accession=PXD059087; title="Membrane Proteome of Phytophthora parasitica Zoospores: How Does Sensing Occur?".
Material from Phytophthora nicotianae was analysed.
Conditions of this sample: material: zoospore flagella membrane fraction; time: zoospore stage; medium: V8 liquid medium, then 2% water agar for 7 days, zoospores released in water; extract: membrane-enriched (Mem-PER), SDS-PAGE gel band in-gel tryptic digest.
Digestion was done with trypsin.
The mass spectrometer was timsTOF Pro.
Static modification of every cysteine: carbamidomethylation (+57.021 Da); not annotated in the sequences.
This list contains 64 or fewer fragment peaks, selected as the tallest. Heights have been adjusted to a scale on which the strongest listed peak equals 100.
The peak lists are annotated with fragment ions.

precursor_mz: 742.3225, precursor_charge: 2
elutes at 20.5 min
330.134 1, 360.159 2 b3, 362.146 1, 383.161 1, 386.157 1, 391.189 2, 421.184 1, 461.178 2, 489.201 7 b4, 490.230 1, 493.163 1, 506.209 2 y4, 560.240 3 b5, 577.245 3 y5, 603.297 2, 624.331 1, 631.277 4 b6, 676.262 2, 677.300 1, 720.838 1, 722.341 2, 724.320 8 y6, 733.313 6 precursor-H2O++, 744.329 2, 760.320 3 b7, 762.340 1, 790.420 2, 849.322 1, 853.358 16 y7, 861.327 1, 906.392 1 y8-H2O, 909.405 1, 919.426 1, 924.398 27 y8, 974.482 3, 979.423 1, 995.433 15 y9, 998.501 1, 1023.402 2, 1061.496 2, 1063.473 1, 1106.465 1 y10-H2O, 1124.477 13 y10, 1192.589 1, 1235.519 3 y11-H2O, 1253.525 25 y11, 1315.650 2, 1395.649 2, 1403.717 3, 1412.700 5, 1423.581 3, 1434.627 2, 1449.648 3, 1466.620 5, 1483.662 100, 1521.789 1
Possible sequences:
1. MVQ(+0.98)EAAEFADEDK, probability 0.99
Chemical formula: C62H94N14O26S; Calculated monoisotopic mass: 1482.6184 Da; Error: +8.1 ppm; Bond coverage: 8 of 12